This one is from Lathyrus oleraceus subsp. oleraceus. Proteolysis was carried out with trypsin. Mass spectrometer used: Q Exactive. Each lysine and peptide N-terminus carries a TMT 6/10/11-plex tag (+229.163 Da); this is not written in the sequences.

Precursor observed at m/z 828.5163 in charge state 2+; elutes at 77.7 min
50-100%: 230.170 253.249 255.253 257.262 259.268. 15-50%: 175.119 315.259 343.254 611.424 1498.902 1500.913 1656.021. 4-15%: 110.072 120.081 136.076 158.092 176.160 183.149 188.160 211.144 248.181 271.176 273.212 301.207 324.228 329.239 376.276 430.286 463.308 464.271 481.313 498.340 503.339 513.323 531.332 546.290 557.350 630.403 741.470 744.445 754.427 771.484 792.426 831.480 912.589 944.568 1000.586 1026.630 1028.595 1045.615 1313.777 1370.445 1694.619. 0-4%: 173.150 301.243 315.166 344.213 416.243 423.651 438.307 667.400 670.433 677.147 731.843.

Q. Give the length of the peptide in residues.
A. A total of 13 residues.

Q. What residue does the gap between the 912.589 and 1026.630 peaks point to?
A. They sit 114.041 apart, and that matches asparagine (N) (residue mass 114.043).

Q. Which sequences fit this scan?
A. ISTVNSLTLPILR
Reliability: high

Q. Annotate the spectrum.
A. 230.170 -> intact tag, 611.424 -> y5, 175.119 -> y1, 1656.021 -> parent, 343.254 -> b1, 315.259 -> a1, 531.332 -> b3, 1313.777 -> y12, 498.340 -> y4, 481.313 -> y4-17, 430.286 -> b2, 630.403 -> b4, 831.480 -> b6, 744.445 -> b5, 1045.615 -> b8, 912.589 -> y8, 271.176 -> y2-17, 503.339 -> a3, 944.568 -> b7, 158.092 -> y1-17, 513.323 -> b3-18, 1026.630 -> y9, 324.228 -> LPI internal, 315.166 -> TVN internal

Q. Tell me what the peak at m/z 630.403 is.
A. m/z 630.403 represents b4, namely the first 4 residues (ISTV), charge 1+.

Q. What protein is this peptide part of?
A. Legumin B (LEGB, P14594, Pisum sativum), residues 192 to 204 (shared; other genes: 3).

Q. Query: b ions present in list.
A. b1, b2, b3, b4, b5, b6, b7 and b8.

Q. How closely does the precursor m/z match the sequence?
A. Referenced to the computed m/z of 828.5165, the error is -0.2 ppm.